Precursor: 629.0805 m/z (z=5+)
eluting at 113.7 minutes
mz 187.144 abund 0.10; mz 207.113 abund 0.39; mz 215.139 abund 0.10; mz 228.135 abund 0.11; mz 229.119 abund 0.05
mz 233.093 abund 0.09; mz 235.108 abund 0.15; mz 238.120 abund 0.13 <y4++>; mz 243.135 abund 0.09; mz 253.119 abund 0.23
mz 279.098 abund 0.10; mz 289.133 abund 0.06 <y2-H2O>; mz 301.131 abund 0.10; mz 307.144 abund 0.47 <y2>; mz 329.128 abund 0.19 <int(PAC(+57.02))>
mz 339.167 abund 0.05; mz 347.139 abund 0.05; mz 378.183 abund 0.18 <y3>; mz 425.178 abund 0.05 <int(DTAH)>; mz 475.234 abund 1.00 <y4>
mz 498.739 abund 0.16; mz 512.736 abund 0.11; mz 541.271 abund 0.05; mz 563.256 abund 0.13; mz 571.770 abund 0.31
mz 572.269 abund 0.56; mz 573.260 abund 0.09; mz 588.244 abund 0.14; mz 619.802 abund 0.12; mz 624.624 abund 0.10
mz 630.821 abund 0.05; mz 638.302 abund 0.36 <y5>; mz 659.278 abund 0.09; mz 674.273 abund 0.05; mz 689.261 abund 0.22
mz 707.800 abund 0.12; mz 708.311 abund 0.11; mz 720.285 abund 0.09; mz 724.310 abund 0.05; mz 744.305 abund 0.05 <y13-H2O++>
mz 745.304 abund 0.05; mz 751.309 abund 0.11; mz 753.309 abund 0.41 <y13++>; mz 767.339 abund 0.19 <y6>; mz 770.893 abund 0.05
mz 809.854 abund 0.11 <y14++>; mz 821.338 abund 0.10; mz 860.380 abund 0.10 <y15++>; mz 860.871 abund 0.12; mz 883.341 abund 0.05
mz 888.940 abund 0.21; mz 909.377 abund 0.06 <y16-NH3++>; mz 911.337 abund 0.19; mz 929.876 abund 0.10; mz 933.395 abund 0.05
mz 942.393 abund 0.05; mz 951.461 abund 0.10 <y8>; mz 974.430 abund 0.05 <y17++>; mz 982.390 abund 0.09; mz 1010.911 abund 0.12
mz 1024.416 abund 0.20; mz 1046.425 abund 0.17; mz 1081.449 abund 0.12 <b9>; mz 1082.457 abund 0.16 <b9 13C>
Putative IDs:
#1 VAYDTAHYC(+57.02)LLDTLGC(+57.02)GLEALEYPAC(+57.02)K, carrying a calcium ion in place of two protons (+37.947 Da) at an undetermined site, low, 40%

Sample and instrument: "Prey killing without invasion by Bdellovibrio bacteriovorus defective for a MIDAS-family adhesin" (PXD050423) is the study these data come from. Proteolysis was carried out with trypsin. Spectra were acquired by HCD fragmentation; the instrument was Q Exactive.